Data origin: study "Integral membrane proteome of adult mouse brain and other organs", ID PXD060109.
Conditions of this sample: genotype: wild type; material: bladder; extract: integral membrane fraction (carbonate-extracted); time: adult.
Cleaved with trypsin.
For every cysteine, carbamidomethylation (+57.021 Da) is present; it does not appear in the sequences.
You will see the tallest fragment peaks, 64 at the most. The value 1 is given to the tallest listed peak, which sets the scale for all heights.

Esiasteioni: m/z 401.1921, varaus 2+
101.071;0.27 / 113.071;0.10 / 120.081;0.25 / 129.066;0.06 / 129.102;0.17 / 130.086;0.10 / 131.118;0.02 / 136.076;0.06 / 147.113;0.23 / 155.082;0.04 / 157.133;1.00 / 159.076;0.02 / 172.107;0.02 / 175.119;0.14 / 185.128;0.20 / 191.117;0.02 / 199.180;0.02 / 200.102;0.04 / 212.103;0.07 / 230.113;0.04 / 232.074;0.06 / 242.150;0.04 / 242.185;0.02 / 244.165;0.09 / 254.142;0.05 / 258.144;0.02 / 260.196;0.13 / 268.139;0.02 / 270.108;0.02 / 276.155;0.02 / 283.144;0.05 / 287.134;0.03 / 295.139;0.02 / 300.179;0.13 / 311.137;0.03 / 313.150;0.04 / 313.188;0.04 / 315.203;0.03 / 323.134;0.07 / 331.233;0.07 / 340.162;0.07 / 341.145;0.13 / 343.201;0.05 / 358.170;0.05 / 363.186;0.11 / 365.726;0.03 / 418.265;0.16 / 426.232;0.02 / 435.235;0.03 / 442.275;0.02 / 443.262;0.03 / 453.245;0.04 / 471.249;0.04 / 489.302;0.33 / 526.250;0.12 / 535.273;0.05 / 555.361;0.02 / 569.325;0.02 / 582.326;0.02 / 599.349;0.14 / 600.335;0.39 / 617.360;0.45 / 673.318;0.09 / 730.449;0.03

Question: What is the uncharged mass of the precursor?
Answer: 800.370 Da [(m/z − 1.00728) × 2].

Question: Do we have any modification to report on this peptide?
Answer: No modification to report.

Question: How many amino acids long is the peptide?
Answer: 7 residues long.

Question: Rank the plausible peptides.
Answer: GAFYSEK (98%)

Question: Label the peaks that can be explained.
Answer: {"a2": 101.071, "immonium F": 120.081, "b2": 129.066, "y1-18": 129.102, "y1-17": 130.086, "immonium Y": 136.076, "y1": 147.113, "y2-18": 258.144, "y2": 276.155, "y3": 363.186, "y4": 526.250, "y5": 673.318}

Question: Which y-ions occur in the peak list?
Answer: y1, y2, y3, y4 and y5.

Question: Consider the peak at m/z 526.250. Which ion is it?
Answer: It is y4 at m/z 526.250: the last 4 residues (YSEK), charge 1+.

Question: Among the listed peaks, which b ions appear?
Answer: b2.

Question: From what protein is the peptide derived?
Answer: Acid sphingomyelinase-like phosphodiesterase 3b (Smpdl3b, P58242), residues 173 to 179.